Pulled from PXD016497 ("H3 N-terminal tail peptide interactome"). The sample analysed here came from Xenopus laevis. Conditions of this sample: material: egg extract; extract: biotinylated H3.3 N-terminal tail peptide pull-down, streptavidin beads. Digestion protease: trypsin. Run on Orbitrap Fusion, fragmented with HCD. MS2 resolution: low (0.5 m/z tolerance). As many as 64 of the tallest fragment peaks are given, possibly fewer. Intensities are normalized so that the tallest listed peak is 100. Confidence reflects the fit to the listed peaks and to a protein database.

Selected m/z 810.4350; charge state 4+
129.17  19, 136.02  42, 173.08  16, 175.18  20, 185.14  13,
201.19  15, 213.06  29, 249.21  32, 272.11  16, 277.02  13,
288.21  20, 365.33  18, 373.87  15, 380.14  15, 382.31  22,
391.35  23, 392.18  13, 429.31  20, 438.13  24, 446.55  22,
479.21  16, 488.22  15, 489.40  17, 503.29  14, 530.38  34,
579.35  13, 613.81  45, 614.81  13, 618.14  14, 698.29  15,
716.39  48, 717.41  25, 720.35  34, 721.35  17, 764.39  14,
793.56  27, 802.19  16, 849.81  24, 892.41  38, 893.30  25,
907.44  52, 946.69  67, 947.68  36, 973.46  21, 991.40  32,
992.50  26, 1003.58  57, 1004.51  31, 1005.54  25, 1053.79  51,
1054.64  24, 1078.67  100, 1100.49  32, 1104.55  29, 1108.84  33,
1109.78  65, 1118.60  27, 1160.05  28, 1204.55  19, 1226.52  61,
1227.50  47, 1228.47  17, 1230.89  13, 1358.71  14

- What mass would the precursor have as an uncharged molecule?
  3237.711 Da [(m/z − 1.00728) × 4].

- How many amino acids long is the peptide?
  29 residues.

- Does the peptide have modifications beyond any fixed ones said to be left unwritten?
  No, none to report.

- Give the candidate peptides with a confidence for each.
  ELHVGNNQIQTLGPEHLQNLSSLSVLELR
Confidence: 99%

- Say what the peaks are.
  y1 = 175.18 | y2 = 288.21 | b3 = 380.14 | b4 = 479.21 | b9++ = 503.29 | y4 = 530.38 | b11++ = 618.14 | y6 = 716.39 | y6 iso1 = 717.41 | b7 = 764.39 | b8 = 892.41 | b8 iso1 = 893.30 | y17++ = 946.69 | y9 = 1003.58 | y9 iso1 = 1004.51 | y19++ = 1053.79 | b20-H2O++ = 1109.78 | b20++ = 1118.60 | y11 = 1230.89 | y12 = 1358.71

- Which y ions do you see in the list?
  y1, y2, y4, y6, y9, y11, y12, y17 and y19.

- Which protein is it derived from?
  Leucine-rich repeat-containing protein 40 (lrrc40, Q6GPJ5), residues 269 to 297.

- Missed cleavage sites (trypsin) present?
  None present.